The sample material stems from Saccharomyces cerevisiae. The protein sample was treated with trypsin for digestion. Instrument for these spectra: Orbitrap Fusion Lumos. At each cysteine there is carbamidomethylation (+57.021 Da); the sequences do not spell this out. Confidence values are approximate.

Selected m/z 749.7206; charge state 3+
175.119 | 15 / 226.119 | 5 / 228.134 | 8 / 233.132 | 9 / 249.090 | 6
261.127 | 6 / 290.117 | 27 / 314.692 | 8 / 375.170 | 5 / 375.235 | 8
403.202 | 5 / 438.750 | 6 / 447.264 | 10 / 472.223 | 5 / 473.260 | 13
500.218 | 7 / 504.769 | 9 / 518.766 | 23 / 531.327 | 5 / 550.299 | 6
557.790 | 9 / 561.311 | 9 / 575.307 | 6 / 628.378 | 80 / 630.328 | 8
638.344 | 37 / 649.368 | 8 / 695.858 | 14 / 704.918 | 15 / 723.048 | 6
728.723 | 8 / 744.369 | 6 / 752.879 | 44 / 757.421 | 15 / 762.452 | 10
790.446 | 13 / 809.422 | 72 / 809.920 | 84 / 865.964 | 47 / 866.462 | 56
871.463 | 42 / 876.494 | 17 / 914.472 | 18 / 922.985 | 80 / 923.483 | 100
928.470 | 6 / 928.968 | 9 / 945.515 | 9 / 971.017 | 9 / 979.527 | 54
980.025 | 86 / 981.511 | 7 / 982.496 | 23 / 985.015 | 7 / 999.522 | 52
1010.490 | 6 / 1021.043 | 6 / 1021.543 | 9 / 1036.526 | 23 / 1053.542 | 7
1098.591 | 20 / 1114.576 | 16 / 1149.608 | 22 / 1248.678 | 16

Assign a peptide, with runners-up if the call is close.
AAM(+15.99)LNLINDNNTRPYILER (99%)

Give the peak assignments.
175.119: y1+, 226.119: b3-CH4SO+, 290.117: b3+, 375.170: int(M(+15.99)LN), 403.202: b4+, 500.218: b5-NH3+, 630.328: b6+, 638.344: y10++, 695.858: y11++, 744.369: y12-NH3++, 752.879: y12++, 790.446: y6+, 809.422: y13++, 809.920: y13++ 13C, 865.964: y14++, 866.462: y14++ 13C, 914.472: y15-NH3++, 922.985: y15++, 923.483: y15++ 13C, 971.017: y16-NH3++, 979.527: y16++, 980.025: y16++ 13C